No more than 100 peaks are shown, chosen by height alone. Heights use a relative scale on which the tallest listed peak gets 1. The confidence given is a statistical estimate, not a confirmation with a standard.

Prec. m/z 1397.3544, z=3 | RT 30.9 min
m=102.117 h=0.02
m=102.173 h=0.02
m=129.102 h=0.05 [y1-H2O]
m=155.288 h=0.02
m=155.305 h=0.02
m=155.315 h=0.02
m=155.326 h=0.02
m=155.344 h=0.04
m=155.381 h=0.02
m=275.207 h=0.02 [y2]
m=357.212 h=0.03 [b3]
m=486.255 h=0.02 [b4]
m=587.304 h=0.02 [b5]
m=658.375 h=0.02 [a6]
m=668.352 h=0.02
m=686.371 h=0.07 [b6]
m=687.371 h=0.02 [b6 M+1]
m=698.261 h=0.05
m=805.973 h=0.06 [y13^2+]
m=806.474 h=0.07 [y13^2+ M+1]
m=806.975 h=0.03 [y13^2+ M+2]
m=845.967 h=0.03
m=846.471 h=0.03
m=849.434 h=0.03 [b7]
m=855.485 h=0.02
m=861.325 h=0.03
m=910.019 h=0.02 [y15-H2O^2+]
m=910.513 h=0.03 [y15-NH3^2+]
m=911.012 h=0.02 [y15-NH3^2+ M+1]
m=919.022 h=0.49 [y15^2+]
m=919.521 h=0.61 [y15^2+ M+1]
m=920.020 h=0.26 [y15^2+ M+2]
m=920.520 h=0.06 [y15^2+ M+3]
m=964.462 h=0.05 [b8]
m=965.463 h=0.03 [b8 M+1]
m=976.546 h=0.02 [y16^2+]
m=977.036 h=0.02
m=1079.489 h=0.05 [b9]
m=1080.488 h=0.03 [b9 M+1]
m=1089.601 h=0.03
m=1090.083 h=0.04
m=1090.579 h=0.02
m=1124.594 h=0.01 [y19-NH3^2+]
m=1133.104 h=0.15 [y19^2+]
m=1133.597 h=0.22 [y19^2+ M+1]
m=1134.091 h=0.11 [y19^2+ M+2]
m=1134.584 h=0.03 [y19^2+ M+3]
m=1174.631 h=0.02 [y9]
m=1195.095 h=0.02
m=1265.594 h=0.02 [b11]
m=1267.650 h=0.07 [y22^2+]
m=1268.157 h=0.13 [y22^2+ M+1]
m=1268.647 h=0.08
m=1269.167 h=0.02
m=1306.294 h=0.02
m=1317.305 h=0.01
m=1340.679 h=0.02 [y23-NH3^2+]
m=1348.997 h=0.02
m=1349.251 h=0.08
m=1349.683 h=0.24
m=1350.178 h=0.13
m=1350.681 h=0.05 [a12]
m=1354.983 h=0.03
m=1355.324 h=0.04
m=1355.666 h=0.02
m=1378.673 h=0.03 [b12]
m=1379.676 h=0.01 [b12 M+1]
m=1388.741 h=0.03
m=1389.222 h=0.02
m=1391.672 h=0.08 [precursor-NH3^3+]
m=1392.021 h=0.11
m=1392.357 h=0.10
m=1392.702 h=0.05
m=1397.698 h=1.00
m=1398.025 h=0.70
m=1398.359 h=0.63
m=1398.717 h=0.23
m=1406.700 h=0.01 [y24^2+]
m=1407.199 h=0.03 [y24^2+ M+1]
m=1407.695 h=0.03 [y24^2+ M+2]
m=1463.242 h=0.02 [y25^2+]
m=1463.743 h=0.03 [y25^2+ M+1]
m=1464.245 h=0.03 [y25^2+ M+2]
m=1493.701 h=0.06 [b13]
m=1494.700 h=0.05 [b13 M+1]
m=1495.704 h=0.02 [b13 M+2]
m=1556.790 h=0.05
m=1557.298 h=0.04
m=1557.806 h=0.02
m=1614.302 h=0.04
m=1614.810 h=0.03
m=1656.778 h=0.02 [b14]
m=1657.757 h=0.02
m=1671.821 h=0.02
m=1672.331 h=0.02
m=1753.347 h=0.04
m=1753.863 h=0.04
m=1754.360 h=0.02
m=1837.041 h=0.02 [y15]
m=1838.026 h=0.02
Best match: KLDETVYDDSVLDYPGDSPEDPEPLLIHRESYNLKK
Match probability: 99%
Modifications: none
Calculated monoisotopic mass: 4189.0379 Da
Mass error: +0.8 ppm
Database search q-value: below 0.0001
Protein match: Ribosome hibernation promoting factor (Amuc_0999, B2UQU2)
Position in protein: 114-149
Protein's organism: Akkermansia muciniphila
Observed mass: 4189.041 Da

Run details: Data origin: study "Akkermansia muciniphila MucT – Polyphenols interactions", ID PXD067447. Biological source: Akkermansia muciniphila ATCC BAA-835. Protease for the digest: trypsin. Data were collected with HCD fragmentation on Orbitrap Exploris 480.